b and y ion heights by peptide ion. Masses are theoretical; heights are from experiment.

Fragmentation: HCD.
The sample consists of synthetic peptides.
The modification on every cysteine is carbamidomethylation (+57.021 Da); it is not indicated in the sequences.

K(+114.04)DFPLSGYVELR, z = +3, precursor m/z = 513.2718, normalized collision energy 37
175.119 330 y1
258.661 30 y4^2
288.203 699 y2
358.172 210 b2
417.246 649 y3
505.241 929 b3
516.314 999 y4
602.293 390 b4
679.377 350 y5
715.377 180 b5
736.399 629 y6
802.409 40 b6
823.431 979 y7
859.431 140 b7
936.515 80 y8
1033.568 30 y9

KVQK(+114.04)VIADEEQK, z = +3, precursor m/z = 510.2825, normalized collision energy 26
147.113 20 y1
228.171 30 b2
275.171 50 y2
299.687 80 b4^2
349.221 160 b5^2
356.229 200 b3
360.164 40 y6^2
404.214 30 y3
405.763 140 b6^2
416.706 90 y7^2
441.282 50 b7^2
498.795 20 b8^2
533.257 90 y4
587.309 40 y9^2
598.367 100 b4
627.838 10 b10^2
648.284 320 y5
651.338 10 y10^2
697.436 330 b5
700.873 20 y11^2
719.321 999 y6
810.520 40 b6
832.405 330 y7
931.473 30 y8

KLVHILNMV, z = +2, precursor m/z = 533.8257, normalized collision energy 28
118.086 689 y1
242.186 60 b2
249.127 430 y2
341.255 130 b3
352.745 130 b6^2
363.170 120 y3
409.766 999 b7^2
475.286 639 b8^2
478.314 200 b4
591.398 370 b5
704.482 450 b6
726.397 170 y6
818.525 819 b7
825.465 90 y7
949.565 380 b8

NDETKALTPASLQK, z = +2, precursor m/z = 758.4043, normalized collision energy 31
147.113 70 y1
275.171 130 y2
388.255 70 y3
475.287 120 y4
528.824 30 y10^2
546.325 30 y5
579.348 20 y11^2
588.262 70 b5
643.377 999 y6
659.299 100 b6
701.383 160 y13^2
744.425 599 y7
772.384 80 b7
857.509 549 y8
873.431 90 b8
928.546 889 y9
1241.637 20 b12
1369.696 10 b13

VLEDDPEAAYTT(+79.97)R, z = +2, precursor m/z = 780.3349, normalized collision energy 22
175.119 40 y1
213.160 440 b2
342.202 190 b3
356.133 30 y2
457.181 100 y3
457.229 120 b4
494.710 80 y8^2
552.224 40 y9^2
572.256 619 b5
620.244 300 y4
669.309 20 b6
674.259 350 y11^2
691.281 280 y5
762.318 210 y6
798.352 80 b7
869.389 140 b8
891.361 40 y7
940.426 140 b9
988.414 999 y8
1103.441 310 y9
1218.467 380 y10
1347.510 330 y11

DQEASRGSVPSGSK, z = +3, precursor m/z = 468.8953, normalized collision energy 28
147.113 20 y1
238.129 140 y5^2
244.093 170 b2
291.166 20 y3
373.135 40 b3
378.198 30 y4
416.183 10 b8^2
475.251 260 y5
481.257 130 y10^2
516.775 410 y11^2
581.297 999 y12^2
645.326 20 y13^2
718.373 20 y8
831.359 20 b8
930.428 20 b9